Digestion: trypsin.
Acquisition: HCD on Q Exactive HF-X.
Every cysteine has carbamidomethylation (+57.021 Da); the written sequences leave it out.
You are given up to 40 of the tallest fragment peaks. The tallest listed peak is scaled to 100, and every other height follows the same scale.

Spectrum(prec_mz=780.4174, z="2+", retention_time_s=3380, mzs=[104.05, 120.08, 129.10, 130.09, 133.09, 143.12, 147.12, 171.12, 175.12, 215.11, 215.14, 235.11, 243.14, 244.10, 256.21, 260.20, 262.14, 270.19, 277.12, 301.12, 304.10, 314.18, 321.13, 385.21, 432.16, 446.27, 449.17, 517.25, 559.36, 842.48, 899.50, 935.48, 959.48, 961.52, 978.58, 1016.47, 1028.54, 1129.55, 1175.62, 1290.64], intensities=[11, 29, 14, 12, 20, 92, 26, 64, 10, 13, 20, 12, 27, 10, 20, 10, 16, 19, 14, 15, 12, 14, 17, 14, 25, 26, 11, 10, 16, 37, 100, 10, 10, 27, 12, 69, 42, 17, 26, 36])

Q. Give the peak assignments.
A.
y(1): 147.12
y(2): 262.14
y(4): 446.27
y(5): 559.36
y(8): 842.48
y(9): 899.50
y(10): 1028.54
y(11): 1175.62
y(12): 1290.64
b(2): 171.12
b(3): 270.19
y(1)-H2O: 129.10
y(1)-NH3: 130.09
a(2): 143.12
int(VD): 215.11
int(FE): 277.12
int(DFEG): 449.17
imm. F: 120.08

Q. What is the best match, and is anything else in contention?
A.
- GIVDFEGPADIALDK (confident)
Looks chimeric with: MGDQIGSFMNDAFK, charge 2, m/z 780.86; its peaks: b(3) 304.10, b(4) 432.16, y(9) 1016.47, y(10) 1129.55